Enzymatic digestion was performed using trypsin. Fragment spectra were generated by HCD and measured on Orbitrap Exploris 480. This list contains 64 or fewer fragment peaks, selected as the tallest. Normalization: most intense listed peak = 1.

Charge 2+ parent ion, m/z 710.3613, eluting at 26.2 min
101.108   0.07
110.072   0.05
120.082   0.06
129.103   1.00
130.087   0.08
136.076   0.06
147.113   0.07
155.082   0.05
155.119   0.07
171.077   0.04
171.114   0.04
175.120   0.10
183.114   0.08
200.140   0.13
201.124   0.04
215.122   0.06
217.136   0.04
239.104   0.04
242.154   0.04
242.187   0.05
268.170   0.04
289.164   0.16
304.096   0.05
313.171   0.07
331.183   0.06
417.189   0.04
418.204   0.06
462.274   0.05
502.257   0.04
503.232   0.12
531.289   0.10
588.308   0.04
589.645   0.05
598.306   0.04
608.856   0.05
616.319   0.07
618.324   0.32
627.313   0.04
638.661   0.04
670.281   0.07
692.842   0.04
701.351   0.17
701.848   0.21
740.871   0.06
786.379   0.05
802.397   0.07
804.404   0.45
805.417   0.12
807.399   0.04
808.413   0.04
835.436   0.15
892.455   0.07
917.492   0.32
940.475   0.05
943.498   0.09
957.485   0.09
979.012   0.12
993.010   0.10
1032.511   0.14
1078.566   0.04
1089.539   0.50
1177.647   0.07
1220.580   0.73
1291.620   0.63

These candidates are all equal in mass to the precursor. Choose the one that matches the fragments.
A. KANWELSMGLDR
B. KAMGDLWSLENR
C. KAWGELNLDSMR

The answer is B. b and y ions matched to peaks: 4 for A, 16 for B and 4 for C.

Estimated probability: 0.99
Assignments:
a1	101.108
y1	175.120
b2-NH3	183.114
b2	200.140
int(SL)	201.124
y2	289.164
int(MGD)	304.096
b3-H2O	313.171
b3	331.183
y3	418.204
b5	503.232
y4	531.289
b6-H2O	598.306
b6	616.319
y5	618.324
precursor-H2O++	701.351
precursor-NH3++	701.848
b7	802.397
y6	804.404
y7	917.492
y8	1032.511
y9	1089.539
y10	1220.580
y11	1291.620